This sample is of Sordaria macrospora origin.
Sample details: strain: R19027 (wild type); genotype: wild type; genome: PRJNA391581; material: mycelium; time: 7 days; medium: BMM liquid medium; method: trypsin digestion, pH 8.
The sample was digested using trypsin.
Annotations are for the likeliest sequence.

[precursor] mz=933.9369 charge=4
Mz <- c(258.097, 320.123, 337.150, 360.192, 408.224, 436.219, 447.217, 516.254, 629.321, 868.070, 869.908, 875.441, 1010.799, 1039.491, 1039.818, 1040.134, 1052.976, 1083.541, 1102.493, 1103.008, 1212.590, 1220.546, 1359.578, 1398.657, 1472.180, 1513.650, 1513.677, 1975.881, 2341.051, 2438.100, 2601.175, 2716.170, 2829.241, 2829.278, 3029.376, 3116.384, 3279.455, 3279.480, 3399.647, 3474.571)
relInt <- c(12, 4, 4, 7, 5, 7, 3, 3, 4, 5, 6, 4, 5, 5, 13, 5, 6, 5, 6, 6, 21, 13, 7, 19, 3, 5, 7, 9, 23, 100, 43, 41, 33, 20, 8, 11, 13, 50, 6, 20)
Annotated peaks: y8+ = 1083.541; y9+ = 1212.590; y11+ = 1398.657; y12+ = 1513.677; y16+ = 1975.881; y17++ = 1052.976; y18++ = 1102.493; y19+ = 2341.051; y20+ = 2438.100; y21+ = 2601.175; y22+ = 2716.170; y23+ = 2829.278; y25+ = 3029.376; y26+ = 3116.384; y26+++ = 1039.491; y27+ = 3279.480; b3-H2O+ = 337.150; b4-H2O+ = 436.219; int. PVY = 360.192; y26+++ 13C = 1039.818
Plausible peptides:
* EQPVYSSLLDYPHVEAIYDDADEWGPEPWRR 99%
Modified residues: none | Precursor error: +0.4 ppm | Backbone bonds with an ion: 15 of 30 | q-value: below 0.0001 | From protein: Flavoprotein domain-containing protein (SMACR_07817, A0A8S8ZSH6) | Location: 83-113 | Taxon: Sordaria macrospora | Neutral mass: 3731.718 Da | Order not shown by the fragments: E1-V4, S7-L8, A16-D19, A21-D22, W24-R31